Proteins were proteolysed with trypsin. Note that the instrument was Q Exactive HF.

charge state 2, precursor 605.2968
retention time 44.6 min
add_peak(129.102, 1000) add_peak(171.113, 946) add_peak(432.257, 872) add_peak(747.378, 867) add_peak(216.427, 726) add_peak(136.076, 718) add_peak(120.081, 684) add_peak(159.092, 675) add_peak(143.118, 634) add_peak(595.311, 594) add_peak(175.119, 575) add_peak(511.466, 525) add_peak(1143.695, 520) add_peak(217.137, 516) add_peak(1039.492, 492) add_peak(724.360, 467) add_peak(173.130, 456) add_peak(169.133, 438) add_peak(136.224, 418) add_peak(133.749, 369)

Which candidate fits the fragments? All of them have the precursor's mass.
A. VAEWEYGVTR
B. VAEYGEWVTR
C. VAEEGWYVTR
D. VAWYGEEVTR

VAEWEYGVTR (A). Tally of matched b and y ions: 6 for A, 4 for B, 3 for C and 3 for D.

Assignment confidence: secure
Ions assigned:
m/z 136.076: imm(Y)
m/z 143.118: a2
m/z 159.092: imm(W)
m/z 171.113: b2
m/z 175.119: y1
m/z 432.257: y4
m/z 595.311: y5
m/z 724.360: y6
m/z 1039.492: y8